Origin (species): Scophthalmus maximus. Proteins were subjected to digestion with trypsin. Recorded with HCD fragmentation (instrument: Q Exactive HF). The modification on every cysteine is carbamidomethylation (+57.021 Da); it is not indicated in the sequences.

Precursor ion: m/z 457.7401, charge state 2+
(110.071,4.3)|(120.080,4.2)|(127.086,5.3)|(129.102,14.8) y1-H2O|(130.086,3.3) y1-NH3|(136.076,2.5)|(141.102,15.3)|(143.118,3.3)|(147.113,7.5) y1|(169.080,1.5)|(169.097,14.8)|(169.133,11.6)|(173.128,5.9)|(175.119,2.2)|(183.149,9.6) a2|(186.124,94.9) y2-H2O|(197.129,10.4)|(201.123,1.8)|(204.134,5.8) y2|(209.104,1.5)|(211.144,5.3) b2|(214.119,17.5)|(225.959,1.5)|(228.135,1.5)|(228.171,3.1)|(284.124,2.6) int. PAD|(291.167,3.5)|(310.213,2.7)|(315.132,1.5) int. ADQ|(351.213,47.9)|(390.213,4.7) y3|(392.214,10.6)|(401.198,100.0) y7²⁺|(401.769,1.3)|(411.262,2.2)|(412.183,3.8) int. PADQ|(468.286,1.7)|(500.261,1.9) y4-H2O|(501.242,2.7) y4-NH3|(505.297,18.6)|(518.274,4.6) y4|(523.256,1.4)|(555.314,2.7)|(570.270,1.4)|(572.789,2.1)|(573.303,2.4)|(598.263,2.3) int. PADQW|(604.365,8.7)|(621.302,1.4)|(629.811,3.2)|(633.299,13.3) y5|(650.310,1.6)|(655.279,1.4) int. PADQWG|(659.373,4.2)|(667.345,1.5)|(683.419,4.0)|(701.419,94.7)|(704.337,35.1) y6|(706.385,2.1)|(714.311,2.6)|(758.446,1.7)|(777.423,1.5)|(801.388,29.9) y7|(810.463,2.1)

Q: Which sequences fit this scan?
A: {"LPADQWGK": 0.99}
Probably mixed in: NVPVITGSK/2 at m/z 457.77, with b2 = 214.119 | y3 = 291.167 | y4 = 392.214 | y5 = 505.297 | y6 = 604.365 | y7 = 701.419